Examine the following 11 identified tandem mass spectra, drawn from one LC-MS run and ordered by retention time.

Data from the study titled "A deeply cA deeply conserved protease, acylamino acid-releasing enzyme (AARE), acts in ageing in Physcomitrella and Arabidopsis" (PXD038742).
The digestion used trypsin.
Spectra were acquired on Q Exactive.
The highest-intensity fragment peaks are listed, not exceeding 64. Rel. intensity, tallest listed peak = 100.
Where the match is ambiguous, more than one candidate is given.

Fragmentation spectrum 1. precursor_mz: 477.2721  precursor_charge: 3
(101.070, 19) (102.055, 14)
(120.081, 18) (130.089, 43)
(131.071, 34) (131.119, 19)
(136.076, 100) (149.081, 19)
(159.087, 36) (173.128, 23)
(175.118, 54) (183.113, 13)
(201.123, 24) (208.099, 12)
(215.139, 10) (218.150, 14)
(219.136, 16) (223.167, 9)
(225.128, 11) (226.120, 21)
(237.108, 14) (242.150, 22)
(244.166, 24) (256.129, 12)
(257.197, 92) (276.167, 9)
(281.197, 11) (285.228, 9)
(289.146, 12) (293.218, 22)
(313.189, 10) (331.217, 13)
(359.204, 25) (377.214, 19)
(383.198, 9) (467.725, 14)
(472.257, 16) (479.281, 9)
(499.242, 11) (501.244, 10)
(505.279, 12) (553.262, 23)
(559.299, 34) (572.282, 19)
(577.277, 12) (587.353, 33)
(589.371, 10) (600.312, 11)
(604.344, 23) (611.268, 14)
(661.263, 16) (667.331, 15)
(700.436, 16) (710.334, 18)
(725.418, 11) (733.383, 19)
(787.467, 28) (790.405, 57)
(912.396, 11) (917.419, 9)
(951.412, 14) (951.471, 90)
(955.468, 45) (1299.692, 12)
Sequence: LQATTQSITNKPK 0.90
Identified fragments:
ion	m/z
immonium Q	101.070
b2	242.150
y2	244.166
b3	313.189
y5	587.353
y6	700.436
y7	787.467
y12-NH3	1299.692

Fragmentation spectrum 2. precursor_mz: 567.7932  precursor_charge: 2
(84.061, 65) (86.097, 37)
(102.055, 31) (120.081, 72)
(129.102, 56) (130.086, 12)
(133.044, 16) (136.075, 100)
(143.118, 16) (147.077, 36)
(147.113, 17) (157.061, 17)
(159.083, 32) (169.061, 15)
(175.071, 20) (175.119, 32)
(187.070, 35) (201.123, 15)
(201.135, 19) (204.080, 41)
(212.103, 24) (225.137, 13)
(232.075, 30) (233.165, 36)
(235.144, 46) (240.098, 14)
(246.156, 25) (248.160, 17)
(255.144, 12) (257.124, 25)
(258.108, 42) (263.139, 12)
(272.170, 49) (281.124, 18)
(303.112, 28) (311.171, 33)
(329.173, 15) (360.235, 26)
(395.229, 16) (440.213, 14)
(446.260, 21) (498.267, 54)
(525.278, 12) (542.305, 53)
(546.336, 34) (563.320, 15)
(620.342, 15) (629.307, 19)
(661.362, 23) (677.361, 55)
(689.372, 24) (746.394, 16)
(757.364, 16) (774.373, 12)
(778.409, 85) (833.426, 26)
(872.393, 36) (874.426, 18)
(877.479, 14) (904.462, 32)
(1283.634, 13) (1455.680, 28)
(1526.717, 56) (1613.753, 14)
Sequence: EGAVTGGPAFTK 0.99
Identified fragments:
ion	m/z
a1	102.055
immonium F	120.081
y1-H2O	129.102
y1-NH3	130.086
y1	147.113
b2-H2O	169.061
b2	187.070
GGP internal	212.103
b3-H2O	240.098
y2	248.160
b3	258.108
y3	395.229
b5-H2O	440.213
y5	563.320
y6	620.342
y7	677.361
y8	778.409
y9	877.479

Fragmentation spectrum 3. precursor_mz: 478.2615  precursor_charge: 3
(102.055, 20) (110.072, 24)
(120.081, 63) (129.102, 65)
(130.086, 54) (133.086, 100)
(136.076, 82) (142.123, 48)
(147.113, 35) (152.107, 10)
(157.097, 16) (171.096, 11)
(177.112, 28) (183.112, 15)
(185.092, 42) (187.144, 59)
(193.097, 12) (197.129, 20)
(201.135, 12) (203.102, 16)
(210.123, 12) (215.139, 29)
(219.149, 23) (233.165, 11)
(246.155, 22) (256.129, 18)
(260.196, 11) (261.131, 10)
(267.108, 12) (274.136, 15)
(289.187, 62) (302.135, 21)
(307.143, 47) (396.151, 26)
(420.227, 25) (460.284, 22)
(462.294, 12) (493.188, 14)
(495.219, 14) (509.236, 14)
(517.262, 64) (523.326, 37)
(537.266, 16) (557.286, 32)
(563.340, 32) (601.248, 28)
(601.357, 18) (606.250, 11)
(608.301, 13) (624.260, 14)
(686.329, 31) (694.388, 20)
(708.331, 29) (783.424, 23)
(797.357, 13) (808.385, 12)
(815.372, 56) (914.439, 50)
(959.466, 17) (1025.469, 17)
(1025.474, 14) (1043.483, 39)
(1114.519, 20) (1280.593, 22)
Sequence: SGKYTLGYTTTLK 0.99
Identified fragments:
ion	m/z
y1-H2O	129.102
y1-NH3	130.086
immonium Y	136.076
y1	147.113
b3-NH3	256.129
y2	260.196
y4	462.294
b5	537.266
y5	563.340
y7	783.424

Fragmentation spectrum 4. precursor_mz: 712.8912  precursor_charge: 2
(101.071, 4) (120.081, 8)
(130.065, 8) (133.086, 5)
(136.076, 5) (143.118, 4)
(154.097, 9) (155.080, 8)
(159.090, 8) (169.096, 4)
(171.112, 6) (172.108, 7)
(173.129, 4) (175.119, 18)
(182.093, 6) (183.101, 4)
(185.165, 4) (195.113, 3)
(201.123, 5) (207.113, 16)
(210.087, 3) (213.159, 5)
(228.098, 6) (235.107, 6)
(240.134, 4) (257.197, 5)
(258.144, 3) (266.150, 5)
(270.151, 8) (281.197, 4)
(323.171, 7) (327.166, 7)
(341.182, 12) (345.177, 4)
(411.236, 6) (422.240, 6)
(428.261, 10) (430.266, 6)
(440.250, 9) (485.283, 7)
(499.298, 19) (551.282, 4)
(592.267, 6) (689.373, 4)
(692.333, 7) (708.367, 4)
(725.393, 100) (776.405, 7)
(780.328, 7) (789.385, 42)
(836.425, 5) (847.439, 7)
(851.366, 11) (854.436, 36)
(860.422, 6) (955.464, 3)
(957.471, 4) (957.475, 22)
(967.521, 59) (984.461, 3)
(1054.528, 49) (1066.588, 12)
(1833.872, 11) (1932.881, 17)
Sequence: LGSTVLEPEAPGVR 0.99
Identified fragments:
ion	m/z
a2	143.118
PG internal	155.080
AP internal	169.096
b2	171.112
TV-CO internal	173.129
y1	175.119
VL-CO internal	185.165
TV internal	201.123
VL internal	213.159
b3-H2O	240.134
b3	258.144
b4-H2O	341.182
GSTV internal	345.177
y4-NH3	411.236
y4	428.261
b5-H2O	440.250
y5	499.298
PEAPGV internal	551.282
y7-NH3	708.367
y7	725.393
y8-H2O	836.425
y8	854.436
y9	967.521
y10	1066.588
Looks chimeric with: SFSSPSWTQAPPAPSQSQSR (3+, m/z 711.67): b2 235.107, y6 692.333, y7 789.385, y8 860.422, y9 957.475, y10 1054.528

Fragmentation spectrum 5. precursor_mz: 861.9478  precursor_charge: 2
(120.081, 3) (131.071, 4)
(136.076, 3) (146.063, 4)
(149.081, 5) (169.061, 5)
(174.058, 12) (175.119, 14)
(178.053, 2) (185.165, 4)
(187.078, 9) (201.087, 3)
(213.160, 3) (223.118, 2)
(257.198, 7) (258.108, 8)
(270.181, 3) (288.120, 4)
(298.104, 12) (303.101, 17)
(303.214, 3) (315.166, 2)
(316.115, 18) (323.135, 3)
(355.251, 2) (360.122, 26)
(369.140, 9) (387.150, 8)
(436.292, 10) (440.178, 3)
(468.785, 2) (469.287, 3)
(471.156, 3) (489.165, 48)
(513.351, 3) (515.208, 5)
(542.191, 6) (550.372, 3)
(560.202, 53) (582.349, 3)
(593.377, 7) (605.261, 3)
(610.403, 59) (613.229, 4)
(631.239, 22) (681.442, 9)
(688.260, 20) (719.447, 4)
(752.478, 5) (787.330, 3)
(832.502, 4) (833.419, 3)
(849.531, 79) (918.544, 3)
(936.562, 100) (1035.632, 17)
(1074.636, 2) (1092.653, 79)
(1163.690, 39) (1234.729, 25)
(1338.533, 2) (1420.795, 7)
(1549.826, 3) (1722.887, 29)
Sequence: (ac)-MEGEAAGVSPAAPPLKR 0.99
Identified fragments:
ion	m/z
a1	146.063
b1	174.058
y1	175.119
EA internal	201.087
GEA internal	258.108
EGE-H2O internal	298.104
b2	303.101
y2	303.214
AGVS internal	315.166
EGE internal	316.115
b3	360.122
EGEA internal	387.150
PPLK internal	436.292
y9^2	468.785
b4-H2O	471.156
b4	489.165
y4	513.351
b5-H2O	542.191
b5	560.202
y12^2	582.349
y5-NH3	593.377
y5	610.403
b6-H2O	613.229
b6	631.239
y6	681.442
b7	688.260
y7	752.478
b8	787.330
y8-NH3	832.502
y8	849.531
y9-H2O	918.544
y9	936.562
y10	1035.632
y11-H2O	1074.636
y11	1092.653
y12	1163.690
y13	1234.729
y15	1420.795
y16	1549.826
prec	1722.887

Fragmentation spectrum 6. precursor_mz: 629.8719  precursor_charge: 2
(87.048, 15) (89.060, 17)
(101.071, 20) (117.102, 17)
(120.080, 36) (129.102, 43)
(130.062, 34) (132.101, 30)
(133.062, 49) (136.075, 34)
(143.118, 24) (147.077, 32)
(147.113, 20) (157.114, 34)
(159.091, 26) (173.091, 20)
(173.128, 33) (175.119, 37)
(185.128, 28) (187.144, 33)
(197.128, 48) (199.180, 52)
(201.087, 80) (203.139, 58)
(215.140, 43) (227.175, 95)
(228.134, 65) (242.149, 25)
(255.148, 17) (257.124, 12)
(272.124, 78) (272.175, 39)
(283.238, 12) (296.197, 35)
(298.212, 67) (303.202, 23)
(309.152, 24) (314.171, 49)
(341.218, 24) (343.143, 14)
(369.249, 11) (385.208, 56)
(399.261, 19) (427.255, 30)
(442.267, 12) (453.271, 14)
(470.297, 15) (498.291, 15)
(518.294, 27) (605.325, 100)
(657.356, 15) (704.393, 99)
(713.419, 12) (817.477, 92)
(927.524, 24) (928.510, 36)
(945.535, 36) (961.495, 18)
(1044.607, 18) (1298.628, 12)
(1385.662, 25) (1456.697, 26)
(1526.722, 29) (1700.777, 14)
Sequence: LTVQLVSGSAGVK 0.99
Identified fragments:
ion	m/z
immonium Q	101.071
y1-H2O	129.102
y1	147.113
a2	187.144
b2-H2O	197.128
b2	215.140
AGV internal	228.134
b3-H2O	296.197
y3	303.202
VQL internal	341.218
b4	442.267
y6	518.294
y7	605.325
y8	704.393
y9	817.477
y10-H2O	927.524
y10-NH3	928.510
y10	945.535
y11	1044.607

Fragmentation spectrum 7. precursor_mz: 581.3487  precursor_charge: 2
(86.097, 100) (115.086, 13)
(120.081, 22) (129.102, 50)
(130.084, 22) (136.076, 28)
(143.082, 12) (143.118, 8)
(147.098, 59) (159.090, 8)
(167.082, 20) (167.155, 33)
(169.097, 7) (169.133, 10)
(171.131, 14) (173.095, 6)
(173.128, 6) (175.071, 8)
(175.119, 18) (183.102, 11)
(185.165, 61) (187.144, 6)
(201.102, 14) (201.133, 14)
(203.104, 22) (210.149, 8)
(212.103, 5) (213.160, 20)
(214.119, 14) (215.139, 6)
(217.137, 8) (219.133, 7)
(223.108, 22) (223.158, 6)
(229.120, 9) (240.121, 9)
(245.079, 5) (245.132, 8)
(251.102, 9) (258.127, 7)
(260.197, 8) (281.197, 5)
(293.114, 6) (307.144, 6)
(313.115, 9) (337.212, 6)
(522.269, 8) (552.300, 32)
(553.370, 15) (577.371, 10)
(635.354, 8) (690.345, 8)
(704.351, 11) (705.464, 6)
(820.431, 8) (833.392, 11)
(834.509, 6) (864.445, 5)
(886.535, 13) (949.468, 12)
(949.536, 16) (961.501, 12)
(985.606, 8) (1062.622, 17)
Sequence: VLDEKFGIIK 0.99
Identified fragments:
ion	m/z
immonium L/I	86.097
immonium F	120.081
y1-H2O	129.102
y1-NH3	130.084
a2	185.165
b2	213.160
y2	260.197
y5	577.371
y6	705.464
y7	834.509
y8	949.536
y9	1062.622

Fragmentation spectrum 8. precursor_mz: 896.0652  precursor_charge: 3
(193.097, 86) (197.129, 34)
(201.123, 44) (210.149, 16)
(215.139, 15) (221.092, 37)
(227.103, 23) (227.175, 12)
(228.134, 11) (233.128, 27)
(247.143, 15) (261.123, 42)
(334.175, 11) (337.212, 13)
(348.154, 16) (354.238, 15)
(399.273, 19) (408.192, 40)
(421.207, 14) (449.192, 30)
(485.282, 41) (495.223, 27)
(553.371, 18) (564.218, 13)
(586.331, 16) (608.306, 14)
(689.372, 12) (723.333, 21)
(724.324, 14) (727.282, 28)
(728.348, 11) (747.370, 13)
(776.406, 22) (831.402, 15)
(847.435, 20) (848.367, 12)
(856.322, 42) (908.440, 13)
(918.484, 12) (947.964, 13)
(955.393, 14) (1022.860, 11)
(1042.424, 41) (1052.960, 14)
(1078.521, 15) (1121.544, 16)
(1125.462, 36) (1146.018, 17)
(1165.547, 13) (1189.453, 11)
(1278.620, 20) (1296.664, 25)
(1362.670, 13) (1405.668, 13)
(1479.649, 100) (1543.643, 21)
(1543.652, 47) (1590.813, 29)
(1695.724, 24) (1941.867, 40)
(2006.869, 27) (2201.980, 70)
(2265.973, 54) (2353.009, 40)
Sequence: GYISPYFVTDPEKM(ox)SVEYDNC(cam)R 0.99
Identified fragments:
ion	m/z
a2	193.097
b2	221.092
b3	334.175
SPY internal	348.154
PYF internal	408.192
b4	421.207
y3	449.192
SPYF internal	495.223
y4	564.218
PYFVT internal	608.306
PYFVTD internal	723.333
y5	727.282
y6	856.322
y7	955.393
y8	1042.424
y9-CH4SO	1125.462
y9	1189.453
y12-CH4SO	1479.649
y12	1543.652
y14-CH4SO	1695.724
y16-CH4SO	1941.867
y18-CH4SO	2201.980
y18	2265.973
y19	2353.009

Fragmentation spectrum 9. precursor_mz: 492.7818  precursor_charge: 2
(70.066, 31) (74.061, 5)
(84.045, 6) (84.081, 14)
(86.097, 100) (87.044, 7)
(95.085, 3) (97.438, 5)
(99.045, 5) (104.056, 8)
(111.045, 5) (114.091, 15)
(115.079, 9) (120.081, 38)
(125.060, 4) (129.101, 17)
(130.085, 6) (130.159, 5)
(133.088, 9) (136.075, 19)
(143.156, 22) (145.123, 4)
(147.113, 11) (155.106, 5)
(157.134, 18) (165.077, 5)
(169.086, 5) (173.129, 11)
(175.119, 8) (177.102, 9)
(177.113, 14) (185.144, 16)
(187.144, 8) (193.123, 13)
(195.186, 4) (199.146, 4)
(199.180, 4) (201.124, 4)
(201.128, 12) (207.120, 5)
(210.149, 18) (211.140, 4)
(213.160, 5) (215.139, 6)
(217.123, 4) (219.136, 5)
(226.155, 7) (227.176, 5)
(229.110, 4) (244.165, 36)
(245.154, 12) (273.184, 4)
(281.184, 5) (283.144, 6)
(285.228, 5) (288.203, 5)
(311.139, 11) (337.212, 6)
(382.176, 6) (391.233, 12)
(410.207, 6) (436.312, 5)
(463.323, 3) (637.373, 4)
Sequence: IAYFVFPK 0.95
Identified fragments:
ion	m/z
immonium P	70.066
immonium K-NH3	84.081
immonium L/I	86.097
immonium F	120.081
y1-H2O	129.101
y1-NH3	130.085
immonium Y	136.075
y1	147.113
a2	157.134
y2-H2O	226.155
y2	244.165
YF-CO internal	283.144
YF internal	311.139
AYF internal	382.176
y3	391.233
YFV internal	410.207
y5	637.373

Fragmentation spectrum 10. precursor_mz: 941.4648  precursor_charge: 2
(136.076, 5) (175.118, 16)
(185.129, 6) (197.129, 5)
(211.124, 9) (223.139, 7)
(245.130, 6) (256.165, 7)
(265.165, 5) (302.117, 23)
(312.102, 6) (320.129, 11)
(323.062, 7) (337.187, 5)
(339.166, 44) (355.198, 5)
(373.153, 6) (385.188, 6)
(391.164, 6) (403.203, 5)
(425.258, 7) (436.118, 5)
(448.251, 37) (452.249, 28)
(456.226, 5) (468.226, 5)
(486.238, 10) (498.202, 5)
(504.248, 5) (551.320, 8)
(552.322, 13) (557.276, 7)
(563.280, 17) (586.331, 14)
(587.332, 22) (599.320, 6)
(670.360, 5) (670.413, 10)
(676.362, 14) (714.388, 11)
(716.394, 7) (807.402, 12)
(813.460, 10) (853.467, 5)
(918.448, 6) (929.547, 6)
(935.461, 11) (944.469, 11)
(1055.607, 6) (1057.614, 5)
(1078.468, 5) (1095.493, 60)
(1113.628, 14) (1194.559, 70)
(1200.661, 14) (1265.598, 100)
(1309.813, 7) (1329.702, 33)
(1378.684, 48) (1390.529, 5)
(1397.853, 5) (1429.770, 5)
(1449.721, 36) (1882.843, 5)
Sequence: TSMIALAVC(cam)QMIDTATR 0.99
Identified fragments:
ion	m/z
y1	175.118
IA internal	185.129
MI internal	245.130
ALA internal	256.165
b3-H2O	302.117
b3	320.129
SMIA internal	403.203
y4	448.251
b5-H2O	486.238
b5	504.248
y5	563.280
b6-H2O	599.320
b7-H2O	670.360
y6	676.362
y7	807.402
y8	935.461
y9-NH3	1078.468
y9	1095.493
y10	1194.559
y11	1265.598
y12	1378.684
y13	1449.721

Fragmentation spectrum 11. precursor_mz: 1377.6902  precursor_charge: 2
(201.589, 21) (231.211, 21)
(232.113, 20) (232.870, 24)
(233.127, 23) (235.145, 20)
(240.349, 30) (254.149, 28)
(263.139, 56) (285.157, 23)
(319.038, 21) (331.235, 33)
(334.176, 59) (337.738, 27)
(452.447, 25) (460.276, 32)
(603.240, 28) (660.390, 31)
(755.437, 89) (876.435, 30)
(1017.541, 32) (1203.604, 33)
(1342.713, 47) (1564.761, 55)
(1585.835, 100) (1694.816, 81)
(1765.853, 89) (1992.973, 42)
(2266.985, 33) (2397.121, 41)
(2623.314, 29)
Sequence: YVAVNLTDIAESFQEGEEVSLEALK 0.90
Identified fragments:
ion	m/z
a2	235.145
b2	263.139
AVN internal	285.157
y3	331.235
b3	334.176
y4	460.276
y6	660.390
b8	876.435
y9	1017.541
y11	1203.604
y15	1694.816
y16	1765.853